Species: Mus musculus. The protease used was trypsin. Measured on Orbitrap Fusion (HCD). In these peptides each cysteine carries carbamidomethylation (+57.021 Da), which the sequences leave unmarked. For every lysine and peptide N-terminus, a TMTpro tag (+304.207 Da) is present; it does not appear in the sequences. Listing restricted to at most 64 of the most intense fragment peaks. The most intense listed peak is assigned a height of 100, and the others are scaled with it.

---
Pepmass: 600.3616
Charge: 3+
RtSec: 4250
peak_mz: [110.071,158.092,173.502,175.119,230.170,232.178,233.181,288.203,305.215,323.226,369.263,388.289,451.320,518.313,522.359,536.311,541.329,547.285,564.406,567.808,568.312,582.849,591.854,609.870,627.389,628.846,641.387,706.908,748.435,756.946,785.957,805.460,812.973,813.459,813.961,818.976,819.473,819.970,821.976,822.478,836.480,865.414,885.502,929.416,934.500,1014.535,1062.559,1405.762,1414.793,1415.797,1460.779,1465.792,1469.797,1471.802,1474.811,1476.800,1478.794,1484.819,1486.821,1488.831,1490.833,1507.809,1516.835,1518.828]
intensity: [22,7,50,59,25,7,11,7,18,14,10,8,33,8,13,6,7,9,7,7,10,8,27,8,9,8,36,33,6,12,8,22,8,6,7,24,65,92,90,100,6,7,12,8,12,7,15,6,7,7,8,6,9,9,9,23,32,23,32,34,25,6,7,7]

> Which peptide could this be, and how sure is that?
KQESTVMVLR
Match confidence: very strong, 99%

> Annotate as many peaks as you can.
175.119 → y1
288.203 → y2
518.313 → y4
805.460 → y7
934.500 → y8
1062.559 → y9
369.263 → b1^2
541.329 → b4^2
591.854 → b5^2
641.387 → b6^2
706.908 → b7^2
158.092 → y1-NH3
582.849 → b5-H2O^2
305.215 → cleaved tag

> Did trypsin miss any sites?
The chain stayed uncut after K1, which makes 1.

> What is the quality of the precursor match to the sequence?
Theory gives m/z 600.3617; the error is then -0.1 ppm.